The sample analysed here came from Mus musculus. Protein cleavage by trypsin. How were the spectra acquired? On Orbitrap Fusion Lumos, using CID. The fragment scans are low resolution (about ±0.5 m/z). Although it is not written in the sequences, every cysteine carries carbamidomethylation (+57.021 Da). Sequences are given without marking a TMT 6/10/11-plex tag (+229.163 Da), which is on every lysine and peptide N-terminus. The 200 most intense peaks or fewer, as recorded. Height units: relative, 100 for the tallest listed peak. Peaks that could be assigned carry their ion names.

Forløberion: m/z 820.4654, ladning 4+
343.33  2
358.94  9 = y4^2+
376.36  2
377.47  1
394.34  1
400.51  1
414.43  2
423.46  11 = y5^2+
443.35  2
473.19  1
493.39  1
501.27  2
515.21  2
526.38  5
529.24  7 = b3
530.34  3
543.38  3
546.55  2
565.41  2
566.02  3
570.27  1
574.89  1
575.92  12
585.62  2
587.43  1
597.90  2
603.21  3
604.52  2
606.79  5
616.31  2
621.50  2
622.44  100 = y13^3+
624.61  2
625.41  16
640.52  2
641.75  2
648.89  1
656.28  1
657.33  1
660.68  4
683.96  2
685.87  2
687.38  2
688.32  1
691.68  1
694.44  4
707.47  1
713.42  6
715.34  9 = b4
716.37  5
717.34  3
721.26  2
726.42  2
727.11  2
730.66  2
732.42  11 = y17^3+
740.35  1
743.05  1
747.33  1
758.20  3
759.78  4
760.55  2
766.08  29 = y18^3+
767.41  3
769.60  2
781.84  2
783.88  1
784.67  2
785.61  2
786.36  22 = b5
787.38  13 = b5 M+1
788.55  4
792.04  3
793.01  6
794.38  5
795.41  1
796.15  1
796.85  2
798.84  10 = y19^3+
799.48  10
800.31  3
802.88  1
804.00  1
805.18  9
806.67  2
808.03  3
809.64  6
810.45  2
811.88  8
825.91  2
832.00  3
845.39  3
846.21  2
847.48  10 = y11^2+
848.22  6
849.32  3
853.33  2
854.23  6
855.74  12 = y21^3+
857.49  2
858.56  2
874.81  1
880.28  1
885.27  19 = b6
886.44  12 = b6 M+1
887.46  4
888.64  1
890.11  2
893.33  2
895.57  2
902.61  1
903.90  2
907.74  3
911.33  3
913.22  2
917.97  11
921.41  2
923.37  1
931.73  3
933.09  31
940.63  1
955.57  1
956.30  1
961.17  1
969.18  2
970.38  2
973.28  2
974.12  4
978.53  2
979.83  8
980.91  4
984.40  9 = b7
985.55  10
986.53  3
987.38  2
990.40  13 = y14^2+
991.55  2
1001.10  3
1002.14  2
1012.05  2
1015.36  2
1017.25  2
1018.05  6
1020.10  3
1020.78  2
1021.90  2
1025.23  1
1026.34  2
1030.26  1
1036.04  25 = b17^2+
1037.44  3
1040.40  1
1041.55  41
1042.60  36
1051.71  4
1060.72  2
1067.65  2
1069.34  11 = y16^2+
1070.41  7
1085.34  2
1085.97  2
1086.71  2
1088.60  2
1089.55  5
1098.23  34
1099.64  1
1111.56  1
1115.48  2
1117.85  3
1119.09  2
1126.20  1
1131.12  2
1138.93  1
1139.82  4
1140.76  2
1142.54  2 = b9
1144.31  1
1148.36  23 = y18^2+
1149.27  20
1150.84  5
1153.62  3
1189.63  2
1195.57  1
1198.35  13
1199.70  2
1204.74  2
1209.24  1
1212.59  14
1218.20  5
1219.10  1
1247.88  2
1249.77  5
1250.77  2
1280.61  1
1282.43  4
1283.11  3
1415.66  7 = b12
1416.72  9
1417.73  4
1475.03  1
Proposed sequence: LGEWAVVTGGTDGIGKAYAEELAKR
Estimated confidence: near certain
Modifications: only the fixed ones | Molecular formula: C139[13C]12H243N34[15N]3O43 | Monoisotopic mass: 3277.8279 Da | Precursor mass error: +1.4 ppm | Intensity explained: 35% | Stretches of unproven order: L1-E3, G10-T11, G13-I14, G15-A17, Y18-E20, L22-R25